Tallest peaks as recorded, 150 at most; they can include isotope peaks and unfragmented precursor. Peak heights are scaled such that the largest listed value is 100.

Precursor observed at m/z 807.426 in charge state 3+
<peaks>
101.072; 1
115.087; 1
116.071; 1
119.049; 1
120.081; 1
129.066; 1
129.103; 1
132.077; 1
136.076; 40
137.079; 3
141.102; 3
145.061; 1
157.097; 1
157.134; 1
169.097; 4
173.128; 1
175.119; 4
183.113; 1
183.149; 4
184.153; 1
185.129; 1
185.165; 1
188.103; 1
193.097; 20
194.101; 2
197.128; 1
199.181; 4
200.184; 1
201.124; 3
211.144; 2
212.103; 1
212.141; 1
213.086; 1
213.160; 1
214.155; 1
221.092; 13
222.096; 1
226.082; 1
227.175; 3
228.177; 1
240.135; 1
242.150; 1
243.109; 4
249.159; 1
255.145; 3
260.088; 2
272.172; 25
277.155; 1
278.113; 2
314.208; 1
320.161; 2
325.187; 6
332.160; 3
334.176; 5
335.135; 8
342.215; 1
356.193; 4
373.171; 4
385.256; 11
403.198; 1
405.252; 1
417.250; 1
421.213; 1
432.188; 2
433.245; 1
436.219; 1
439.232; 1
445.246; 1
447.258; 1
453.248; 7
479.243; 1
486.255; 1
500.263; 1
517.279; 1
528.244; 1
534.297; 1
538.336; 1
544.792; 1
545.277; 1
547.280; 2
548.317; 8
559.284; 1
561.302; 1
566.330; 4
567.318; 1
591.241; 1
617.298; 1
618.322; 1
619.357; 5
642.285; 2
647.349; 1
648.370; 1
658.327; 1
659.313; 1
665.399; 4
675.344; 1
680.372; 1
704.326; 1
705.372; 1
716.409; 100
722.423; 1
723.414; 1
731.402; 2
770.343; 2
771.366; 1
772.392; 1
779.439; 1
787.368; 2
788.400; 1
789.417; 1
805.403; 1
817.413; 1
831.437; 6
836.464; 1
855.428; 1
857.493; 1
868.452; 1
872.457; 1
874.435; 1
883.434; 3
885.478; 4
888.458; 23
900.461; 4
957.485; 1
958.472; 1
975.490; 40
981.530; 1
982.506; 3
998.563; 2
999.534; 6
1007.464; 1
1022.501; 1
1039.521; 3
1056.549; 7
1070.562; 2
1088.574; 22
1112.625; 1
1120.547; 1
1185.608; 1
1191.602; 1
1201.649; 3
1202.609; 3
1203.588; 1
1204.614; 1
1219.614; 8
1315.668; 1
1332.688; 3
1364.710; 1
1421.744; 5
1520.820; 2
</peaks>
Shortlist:
1. GYNPINQIVGYLLSGDPAYIPR: 99%
Modifications: none; Elemental formula: C112H170N28O32; Bonds covered: 20 of 21; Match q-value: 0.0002; From protein: UPF0297 protein YrzL (yrzL, Q7WY61); Position in protein: 36-57; Protein's organism: Bacillus subtilis; Neutral mass: 2419.256 Da; Residues the ladder does not order: G1-Y2
Annotation: {"175.119": "y1", "272.172": "y2", "385.256": "y3", "548.317": "y4", "619.357": "y5", "716.409": "y6", "831.437": "y7", "888.458": "y8", "975.490": "y9", "1088.574": "y10", "544.792": "y10 2+", "1201.649": "y11", "1364.710": "y12", "1421.744": "y13", "1520.820": "y14", "221.092": "b2", "335.135": "b3", "432.188": "b4", "545.277": "b5", "659.313": "b6", "787.368": "b7", "900.461": "b8", "999.534": "b9", "1056.549": "b10", "1219.614": "b11", "1332.688": "b12", "255.145": "y2-NH3", "436.219": "y8-NH3 2+", "957.485": "y9-H2O", "958.472": "y9-NH3", "479.243": "y9-H2O 2+", "1070.562": "y10-H2O", "528.244": "b5-NH3", "642.285": "b6-NH3", "770.343": "b7-NH3", "883.434": "b8-NH3", "982.506": "b9-NH3", "1039.521": "b10-NH3", "1315.668": "b12-NH3", "193.097": "a2", "517.279": "a5", "872.457": "a8", "129.103": "int(VG-CO)", "141.102": "int(PA-CO)", "145.061": "int(SG)", "157.097": "int(VG)", "169.097": "int(PA)", "173.128": "int(LS-CO)", "183.113": "int(LS-H2O)", "183.149": "int(PI-CO)", "185.165": "int(IV-CO)", "199.181": "int(LL-CO)", "201.124": "int(LS)", "211.144": "int(PI)", "212.103": "int(NP)", "213.086": "int(DP)", "213.160": "int(IV)", "214.155": "int(QI-CO)", "227.175": "int(LL)", "242.150": "int(QI)", "243.109": "int(NQ)", "249.159": "int(YL-CO)", "260.088": "int(SGD)", "277.155": "int(YL)", "278.113": "int(YN)", "314.208": "int(LLS)", "320.161": "int(VGY)", "325.187": "int(NPI)", "332.160": "int(PAY)", "334.176": "int(GYL)", "356.193": "int(INQ)", "373.171": "int(LSGD)", "433.245": "int(IVGY)", "439.232": "int(NPIN)", "445.246": "int(PAYI)", "447.258": "int(GYLL)", "453.248": "int(PINQ)", "566.330": "int(PINQI)", "665.399": "int(PINQIV)", "101.072": "immonium Q", "136.076": "immonium Y", "137.079": "immonium Y isotope", "184.153": "int(PI-CO) isotope", "194.101": "a2 isotope", "200.184": "int(LL-CO) isotope", "222.096": "b2 isotope", "228.177": "int(LL) isotope"}

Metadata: The sample was prepared from Bacillus subtilis subsp. subtilis str. 168. Experimental condition: strain: 168. Proteins were cut into peptides with trypsin. The mass spectrometer used for acquisition was Q Exactive.